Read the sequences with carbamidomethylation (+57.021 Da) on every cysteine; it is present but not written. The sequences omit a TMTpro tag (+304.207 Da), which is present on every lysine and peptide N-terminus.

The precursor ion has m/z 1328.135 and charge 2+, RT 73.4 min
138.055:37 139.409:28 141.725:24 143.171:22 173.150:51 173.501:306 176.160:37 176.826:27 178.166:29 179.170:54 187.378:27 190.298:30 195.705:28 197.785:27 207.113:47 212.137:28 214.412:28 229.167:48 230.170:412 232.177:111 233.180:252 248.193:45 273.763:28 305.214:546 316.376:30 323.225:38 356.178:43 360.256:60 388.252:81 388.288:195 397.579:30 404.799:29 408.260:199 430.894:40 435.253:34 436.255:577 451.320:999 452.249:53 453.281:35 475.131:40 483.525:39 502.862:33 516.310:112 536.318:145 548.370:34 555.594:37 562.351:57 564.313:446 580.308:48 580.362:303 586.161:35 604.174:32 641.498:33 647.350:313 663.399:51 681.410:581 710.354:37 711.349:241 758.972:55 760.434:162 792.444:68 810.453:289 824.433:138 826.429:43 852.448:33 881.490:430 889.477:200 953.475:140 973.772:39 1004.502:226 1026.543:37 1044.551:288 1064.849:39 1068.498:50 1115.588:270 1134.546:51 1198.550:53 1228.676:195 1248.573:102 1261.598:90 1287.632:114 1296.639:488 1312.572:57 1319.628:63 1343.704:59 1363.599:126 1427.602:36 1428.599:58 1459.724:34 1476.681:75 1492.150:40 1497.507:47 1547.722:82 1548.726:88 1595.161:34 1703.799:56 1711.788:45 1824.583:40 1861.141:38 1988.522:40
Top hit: MQM[+15.9949]LEDEDDLAYAETEK
Est. probability: 80%
Lower-ranked matches: M[+15.9949]QMLEDEDDLAYAETEK (15%)
The doubt is over which residue is modified.
Observed mass: 2654.255 Da
Assignments under the best match: [(305.214, "whole tag"), (408.260, "a(1)"), (436.255, "b(1)"), (451.320, "y(1)"), (475.131, "internal DEDD"), (536.318, "a(2)"), (562.351, "y(2)-H2O"), (564.313, "b(2)"), (580.362, "y(2)"), (647.350, "b(3)-CH4SO"), (663.399, "y(3)-H2O"), (681.410, "y(3)"), (711.349, "b(3)"), (760.434, "b(4)-CH4SO"), (792.444, "y(4)-H2O"), (810.453, "y(4)"), (824.433, "b(4)"), (881.490, "y(5)"), (889.477, "b(5)-CH4SO"), (953.475, "b(5)"), (1004.502, "b(6)-CH4SO"), (1026.543, "y(6)-H2O"), (1044.551, "y(6)"), (1068.498, "b(6)"), (1115.588, "y(7)"), (1228.676, "y(8)"), (1248.573, "b(8)-CH4SO"), (1312.572, "b(8)"), (1319.628, "precursor-NH3^2+"), (1343.704, "y(9)"), (1363.599, "b(9)-CH4SO"), (1427.602, "b(9)"), (1428.599, "b(9) isotope"), (1476.681, "b(10)-CH4SO"), (1547.722, "b(11)-CH4SO"), (1548.726, "b(11)-CH4SO isotope")]

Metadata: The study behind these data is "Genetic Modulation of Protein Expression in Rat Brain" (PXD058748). Organism(s): Rattus norvegicus. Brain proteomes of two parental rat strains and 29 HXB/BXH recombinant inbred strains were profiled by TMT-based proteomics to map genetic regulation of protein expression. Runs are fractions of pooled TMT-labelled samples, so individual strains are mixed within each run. Peptides were produced with trypsin as the protease. Instrument: Orbitrap Fusion (fragmentation by HCD).